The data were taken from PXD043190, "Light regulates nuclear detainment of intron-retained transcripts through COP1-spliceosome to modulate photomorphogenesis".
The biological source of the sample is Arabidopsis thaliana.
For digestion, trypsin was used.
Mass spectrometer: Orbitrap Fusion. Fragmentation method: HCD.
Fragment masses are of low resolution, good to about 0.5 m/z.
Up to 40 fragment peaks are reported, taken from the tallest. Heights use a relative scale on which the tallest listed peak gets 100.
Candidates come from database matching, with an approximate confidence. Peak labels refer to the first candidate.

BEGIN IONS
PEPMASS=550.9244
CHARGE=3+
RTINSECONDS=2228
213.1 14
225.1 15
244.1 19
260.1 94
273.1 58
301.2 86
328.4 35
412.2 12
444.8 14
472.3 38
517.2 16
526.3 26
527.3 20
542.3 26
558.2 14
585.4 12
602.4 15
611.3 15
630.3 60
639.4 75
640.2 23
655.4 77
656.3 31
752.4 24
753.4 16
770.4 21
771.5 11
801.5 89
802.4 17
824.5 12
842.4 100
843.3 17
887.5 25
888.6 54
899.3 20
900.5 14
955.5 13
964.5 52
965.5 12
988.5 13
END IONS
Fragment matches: 558.2 is y5 | 655.4 is y6 | 328.4 is y6^2 | 770.4 is y7 | 899.3 is y8 | 225.1 is b2 | 526.3 is b5 | 639.4 is b6 | 752.4 is b7 | 611.3 is a6 | 244.1 is y2 or y4^2 | 640.2 is b6 isotope | 656.3 is y6 isotope | 771.5 is y7 isotope | 900.5 is y8 isotope
Possible peptides:
1. SHEGDLLEDPANEPK: 0.99
Calculated monoisotopic mass: 1649.7533 Da; Explained intensity: 32%; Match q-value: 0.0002; Termini: one end was not made by the enzyme; Residues whose order the peaks leave open: S1-H2, E3-D5, A11-K15